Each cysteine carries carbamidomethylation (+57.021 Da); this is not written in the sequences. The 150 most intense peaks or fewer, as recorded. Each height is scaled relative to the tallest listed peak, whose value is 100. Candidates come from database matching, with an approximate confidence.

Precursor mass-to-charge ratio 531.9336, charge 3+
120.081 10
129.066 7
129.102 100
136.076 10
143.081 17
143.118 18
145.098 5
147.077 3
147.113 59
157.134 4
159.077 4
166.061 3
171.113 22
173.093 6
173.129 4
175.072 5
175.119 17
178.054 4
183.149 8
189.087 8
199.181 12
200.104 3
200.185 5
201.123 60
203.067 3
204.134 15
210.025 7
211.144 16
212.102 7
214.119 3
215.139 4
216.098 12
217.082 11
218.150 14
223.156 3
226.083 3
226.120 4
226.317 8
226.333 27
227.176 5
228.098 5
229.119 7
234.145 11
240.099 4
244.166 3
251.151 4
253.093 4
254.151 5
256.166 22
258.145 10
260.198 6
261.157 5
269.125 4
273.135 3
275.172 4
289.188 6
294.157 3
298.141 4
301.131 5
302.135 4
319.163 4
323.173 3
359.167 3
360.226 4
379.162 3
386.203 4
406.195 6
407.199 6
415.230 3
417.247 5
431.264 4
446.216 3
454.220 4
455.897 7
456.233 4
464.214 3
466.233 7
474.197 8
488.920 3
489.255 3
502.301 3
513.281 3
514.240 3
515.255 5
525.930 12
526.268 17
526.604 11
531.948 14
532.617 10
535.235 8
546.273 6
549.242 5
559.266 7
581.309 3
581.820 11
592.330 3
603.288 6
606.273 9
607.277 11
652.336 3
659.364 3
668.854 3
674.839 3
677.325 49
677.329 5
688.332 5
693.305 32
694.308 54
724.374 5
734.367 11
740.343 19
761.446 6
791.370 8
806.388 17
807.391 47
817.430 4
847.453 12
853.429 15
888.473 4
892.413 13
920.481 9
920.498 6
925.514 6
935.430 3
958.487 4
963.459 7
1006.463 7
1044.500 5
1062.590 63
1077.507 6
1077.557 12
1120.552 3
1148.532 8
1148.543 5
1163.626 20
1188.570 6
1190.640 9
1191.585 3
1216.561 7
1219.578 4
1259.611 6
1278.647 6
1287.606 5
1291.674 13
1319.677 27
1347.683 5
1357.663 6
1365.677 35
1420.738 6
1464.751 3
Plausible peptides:
1. EVSDKDRDFAAAAAK [99%]
Molecular formula: C67H108N20O25
Theoretical neutral mass: 1592.7794 Da
Error: -0.3 ppm
Matched intensity: 30%
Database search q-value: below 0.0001
Annotated peaks:
- 120.081: immonium F
- 129.102: y1-H2O
- 145.098: y3++
- 147.113: y1
- 201.123: a2
- 214.119: internal-AAA
- 218.150: y2
- 229.119: b2
- 289.188: y3
- 298.141: b3-H2O
- 302.135: internal-VSD
- 360.226: y4
- 431.264: y5
- 455.897: y13+++
- 456.233: y13+++ isotope
- 464.214: b8-H2O++
- 488.920: y14+++
- 489.255: y14+++ isotope
- 502.301: y6
- 515.255: internal-DKDR
- 525.930: precursor-H2O+++
- 526.268: precursor-H2O+++ isotope
- 526.604: precursor-H2O+++ 2nd isotope
- 559.266: b5
- 674.839: y13-NH3++
- 724.374: y14-NH3++
- 920.498: y9
- 1163.626: y11
- 1216.561: b11-H2O
- 1278.647: y12
- 1287.606: b12-H2O
- 1347.683: y13-H2O
- 1365.677: y13
- 1464.751: y14
Probable second peptide in the scan: AAIISAEGDSK (2+), giving b2 143.081, y2 234.145, b3 256.166, y4 406.195, y5 535.235, y6 606.273, y7 693.305, y8 806.388

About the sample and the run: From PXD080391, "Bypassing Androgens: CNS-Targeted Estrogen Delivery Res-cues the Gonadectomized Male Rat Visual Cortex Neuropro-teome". This sample is of Rattus norvegicus origin. Sample conditions: strain: Brown Norway; material: visual cortex; treatment: orchiectomy. The digesting enzyme was trypsin. The peptides were measured on Orbitrap Exploris 480.